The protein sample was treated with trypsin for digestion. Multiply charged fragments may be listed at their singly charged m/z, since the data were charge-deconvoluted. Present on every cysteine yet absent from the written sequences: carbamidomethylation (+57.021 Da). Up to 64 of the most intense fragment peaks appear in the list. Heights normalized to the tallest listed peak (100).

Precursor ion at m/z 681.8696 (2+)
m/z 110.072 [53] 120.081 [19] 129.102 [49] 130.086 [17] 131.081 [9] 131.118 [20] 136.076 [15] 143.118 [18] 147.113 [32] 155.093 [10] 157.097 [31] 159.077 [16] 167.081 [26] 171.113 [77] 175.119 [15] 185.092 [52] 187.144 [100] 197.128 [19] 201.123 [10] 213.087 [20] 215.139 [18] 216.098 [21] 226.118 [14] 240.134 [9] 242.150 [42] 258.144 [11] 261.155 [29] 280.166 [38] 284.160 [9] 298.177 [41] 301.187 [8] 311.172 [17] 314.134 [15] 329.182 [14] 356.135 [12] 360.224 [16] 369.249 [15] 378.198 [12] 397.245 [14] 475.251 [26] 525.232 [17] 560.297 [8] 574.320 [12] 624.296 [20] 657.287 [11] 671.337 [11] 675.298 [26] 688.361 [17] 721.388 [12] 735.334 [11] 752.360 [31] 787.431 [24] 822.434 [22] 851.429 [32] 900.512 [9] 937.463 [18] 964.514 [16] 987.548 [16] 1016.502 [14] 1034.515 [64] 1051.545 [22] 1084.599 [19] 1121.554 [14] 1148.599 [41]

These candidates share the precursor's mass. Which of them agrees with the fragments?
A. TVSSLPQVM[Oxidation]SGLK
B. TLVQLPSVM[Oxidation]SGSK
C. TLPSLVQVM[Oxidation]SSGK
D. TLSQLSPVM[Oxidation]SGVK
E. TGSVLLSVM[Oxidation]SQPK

Selected: C, TLPSLVQVM[Oxidation]SSGK. Ion types: b and y; matched: 2 for A, 6 for B, 10 for C, 3 for D and 2 for E.

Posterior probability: 0.99
Matched peaks: 129.102 y1-18, 130.086 y1-17, 147.113 y1, 187.144 a2, 197.128 b2-18, 215.139 b2, 280.166 internal LPS-18, 298.177 internal LPS, 378.198 y4, 397.245 internal PSLV, 525.232 y5, 624.296 y6, 688.361 y7-64, 735.334 y7-17, 752.360 y7, 787.431 y8-64, 851.429 y8, 900.512 y9-64, 964.514 y9, 987.548 y10-64, 1034.515 y10-17, 1051.545 y10, 1084.599 y11-64, 1148.599 y11